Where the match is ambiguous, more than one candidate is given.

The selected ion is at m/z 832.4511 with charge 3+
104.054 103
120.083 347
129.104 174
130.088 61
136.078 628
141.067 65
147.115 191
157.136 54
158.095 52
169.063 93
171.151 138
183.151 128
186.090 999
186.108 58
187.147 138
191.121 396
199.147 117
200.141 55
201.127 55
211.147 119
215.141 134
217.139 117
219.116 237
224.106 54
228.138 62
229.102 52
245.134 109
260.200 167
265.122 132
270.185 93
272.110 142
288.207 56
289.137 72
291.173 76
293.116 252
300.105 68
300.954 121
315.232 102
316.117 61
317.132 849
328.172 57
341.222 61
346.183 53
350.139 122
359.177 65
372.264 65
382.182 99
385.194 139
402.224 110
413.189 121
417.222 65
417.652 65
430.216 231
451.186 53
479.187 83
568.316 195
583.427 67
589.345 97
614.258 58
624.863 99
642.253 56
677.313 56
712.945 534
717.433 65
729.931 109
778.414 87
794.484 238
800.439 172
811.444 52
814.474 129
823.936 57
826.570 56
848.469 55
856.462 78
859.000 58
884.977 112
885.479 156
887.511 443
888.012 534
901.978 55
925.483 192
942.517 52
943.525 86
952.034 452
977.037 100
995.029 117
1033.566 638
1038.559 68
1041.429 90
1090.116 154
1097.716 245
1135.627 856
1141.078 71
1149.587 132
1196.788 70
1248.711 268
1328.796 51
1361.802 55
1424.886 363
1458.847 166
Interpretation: ANMLYEGEYPMVSALSRPLIIK
Confidence in the match: confident, 99%
Modifications: none
Monoisotopic mass: 2494.2964 Da
Cleavages seen: 15 of 21
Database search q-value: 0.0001
Measured neutral mass: 2494.331 Da
Order not shown by the fragments: A1-N2, P10-M11, S13-L15, S16-R17, P18-L19
Marked peaks: b2 186.09 | b3 317.13 | y18^2+ 1033.57 | Imm-Y 136.08 | y13^2+ 712.95 | y16^2+ isotope 888.01 | y17^2+ 952.03 | y16^2+ 887.51 | y13 1424.89 | internal-YE 293.12 | y10 1097.72 | y14^2+ 794.48 | b4 430.22 | y1 147.12 | y1-18 129.10 | y2 260.20 | y19^2+ 1090.12 | y3^2+ 187.15 | internal-YE-28 265.12 | internal-PL-28 183.15 | internal-YEG 350.14 | b4-17 413.19 | internal-PL 211.15 | internal-ML-28 217.14 | a4 402.22 | internal-ML 245.13 | Imm-M 104.05 | b2-17 169.06 | y17-17^2+ 943.53 | internal-YEGE 479.19 | a3 289.14 | y11 1196.79 | b3-17 300.11 | y5 583.43 | internal-NML 359.18 | y1-17 130.09 | internal-EGE 316.12 | y15^2+ 859.00 | internal-PMV 328.17 | y7 826.57 | internal-LS 201.13 | internal-PM 229.10 | a2 158.10

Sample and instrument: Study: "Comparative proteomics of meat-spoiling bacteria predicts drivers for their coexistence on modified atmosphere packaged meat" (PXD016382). Sample conditions: material: bacterial cells; medium: meat simulation medium; time: exponential growth phase. The peptides come from proteins digested with trypsin. How were the spectra acquired? On Q Exactive HF-X, using HCD.